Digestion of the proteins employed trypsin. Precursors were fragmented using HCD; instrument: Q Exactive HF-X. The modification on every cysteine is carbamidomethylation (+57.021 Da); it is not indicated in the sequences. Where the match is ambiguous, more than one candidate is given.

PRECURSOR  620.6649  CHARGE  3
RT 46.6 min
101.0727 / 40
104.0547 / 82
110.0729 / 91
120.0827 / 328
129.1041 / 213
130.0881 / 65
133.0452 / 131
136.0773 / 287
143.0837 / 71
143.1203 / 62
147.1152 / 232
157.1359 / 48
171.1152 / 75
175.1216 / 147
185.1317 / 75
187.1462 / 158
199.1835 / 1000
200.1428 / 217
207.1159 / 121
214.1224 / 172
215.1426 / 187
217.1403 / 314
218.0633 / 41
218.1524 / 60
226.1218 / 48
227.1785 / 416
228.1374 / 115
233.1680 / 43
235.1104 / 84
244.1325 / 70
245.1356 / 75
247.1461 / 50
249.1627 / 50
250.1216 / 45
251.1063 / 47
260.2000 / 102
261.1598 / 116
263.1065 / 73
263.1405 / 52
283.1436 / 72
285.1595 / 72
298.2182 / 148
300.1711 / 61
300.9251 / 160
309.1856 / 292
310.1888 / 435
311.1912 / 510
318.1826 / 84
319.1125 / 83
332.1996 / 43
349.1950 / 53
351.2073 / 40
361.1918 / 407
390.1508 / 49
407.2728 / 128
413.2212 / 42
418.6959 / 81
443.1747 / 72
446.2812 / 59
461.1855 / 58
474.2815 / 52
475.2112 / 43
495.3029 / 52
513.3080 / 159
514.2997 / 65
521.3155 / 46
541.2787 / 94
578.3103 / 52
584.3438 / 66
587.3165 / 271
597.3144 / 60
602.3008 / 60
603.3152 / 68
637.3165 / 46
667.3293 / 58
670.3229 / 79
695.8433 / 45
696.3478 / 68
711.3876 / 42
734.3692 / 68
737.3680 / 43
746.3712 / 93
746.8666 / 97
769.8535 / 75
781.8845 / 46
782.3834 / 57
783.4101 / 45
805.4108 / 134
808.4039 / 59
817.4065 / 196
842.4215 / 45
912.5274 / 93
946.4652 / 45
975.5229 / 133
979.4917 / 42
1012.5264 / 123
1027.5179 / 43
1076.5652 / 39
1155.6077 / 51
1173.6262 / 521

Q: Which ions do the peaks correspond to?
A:
y1 +K	147.1152
y2 +A	218.1524
y3 +M	349.1950
y5 +TF	597.3144
y6 +H	734.3692
y7 +A	805.4108
y9 +GI	975.5229
y10 +T	1076.5652
y11 +P	1173.6262
y11^2	587.3165
y12^2 +C	667.3293
y13^2 +G	695.8433
y14^2 +T	746.3712
y15^2 +A	781.8845
y16^2 +A	817.4065
b2 +II	227.1785
b3 +A	298.2182
y1-H2O	129.1041
y1-NH3	130.0881
y2-H2O	200.1428
y11-H2O	1155.6077
y11-H2O^2	578.3103
y14-H2O^2	737.3680
y16-H2O^2	808.4039
a2	199.1835
AAT-H2O internal	226.1218
AAT internal	244.1325
TGC internal	319.1125
ATGC internal	390.1508
immonium M	104.0547
immonium H	110.0729
immonium F	120.0827
immonium C(cam)	133.0452
y13^2 13C	696.3478
y14^2 13C	746.8666
y15^2 13C	782.3834

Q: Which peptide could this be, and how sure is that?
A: IIAATGCPTGIAHTFMAK
Certainty: high, 99%

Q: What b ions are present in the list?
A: b2 and b3.